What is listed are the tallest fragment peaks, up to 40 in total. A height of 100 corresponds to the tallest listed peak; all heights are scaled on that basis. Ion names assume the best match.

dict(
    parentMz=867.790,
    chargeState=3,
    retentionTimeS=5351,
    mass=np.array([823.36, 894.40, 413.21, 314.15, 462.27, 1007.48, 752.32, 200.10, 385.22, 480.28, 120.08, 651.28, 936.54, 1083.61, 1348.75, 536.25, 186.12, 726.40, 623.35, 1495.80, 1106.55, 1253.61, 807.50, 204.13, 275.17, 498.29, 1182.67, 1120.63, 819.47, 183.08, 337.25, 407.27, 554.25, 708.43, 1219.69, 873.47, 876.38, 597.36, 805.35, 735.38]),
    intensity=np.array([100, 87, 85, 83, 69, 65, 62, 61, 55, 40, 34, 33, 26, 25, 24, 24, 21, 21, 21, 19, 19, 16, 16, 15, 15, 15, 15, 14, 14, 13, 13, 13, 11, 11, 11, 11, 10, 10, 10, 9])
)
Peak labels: no assignments
Peptide matches: unknown
Measured neutral mass: 2600.348 Da

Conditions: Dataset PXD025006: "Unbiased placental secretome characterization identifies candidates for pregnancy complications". Derived from Mus musculus. Enzymatic digestion was performed using trypsin. The instrument used was Q Exactive.